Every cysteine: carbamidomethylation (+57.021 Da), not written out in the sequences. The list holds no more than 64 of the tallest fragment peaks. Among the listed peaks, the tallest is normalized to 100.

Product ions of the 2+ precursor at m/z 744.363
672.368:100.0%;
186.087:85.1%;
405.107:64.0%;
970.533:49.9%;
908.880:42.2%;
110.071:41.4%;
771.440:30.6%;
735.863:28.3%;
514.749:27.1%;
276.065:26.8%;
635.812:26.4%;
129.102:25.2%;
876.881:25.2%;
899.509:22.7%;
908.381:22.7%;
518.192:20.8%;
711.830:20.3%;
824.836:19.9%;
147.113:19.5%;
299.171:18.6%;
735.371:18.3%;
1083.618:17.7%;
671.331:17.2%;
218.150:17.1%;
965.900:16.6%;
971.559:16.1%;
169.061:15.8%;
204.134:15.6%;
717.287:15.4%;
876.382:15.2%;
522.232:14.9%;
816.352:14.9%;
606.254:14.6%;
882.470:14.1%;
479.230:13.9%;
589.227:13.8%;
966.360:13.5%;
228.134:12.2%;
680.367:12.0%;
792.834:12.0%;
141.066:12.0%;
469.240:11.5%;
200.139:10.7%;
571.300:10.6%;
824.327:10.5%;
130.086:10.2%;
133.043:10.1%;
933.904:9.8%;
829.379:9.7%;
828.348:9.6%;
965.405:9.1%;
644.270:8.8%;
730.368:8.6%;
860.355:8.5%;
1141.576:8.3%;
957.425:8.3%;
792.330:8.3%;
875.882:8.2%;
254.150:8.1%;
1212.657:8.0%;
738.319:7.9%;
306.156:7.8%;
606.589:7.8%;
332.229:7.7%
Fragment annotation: 147.113 -> y1; 204.134 -> y2; 332.229 -> y3; 672.368 -> y6; 771.440 -> y7; 970.533 -> y9; 1083.618 -> y10; 1212.657 -> y11; 276.065 -> b2; 405.107 -> b3; 518.192 -> b4; 589.227 -> b5; 717.287 -> b6; 816.352 -> b7; 129.102 -> y1-H2O; 130.086 -> y1-NH3; 882.470 -> y8-NH3; 133.043 -> a1; 299.171 -> int(AQV); 469.240 -> int(PNEK)
Assignment: CDELAQVPNEKGK [99%]
Formula: C61H102N18O23S
Calculated monoisotopic mass: 1486.7086 Da
Matched intensity: 40%
Backbone bonds with an ion: 9 of 12
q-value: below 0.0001
Neutral mass: 1486.711 Da
Stretches of unproven order: C1-D2, P8-E10

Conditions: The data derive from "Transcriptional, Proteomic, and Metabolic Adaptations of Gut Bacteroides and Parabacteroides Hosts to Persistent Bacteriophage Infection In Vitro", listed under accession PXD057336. Protease for the digest: trypsin. Instrument: Orbitrap Exploris 480, HCD.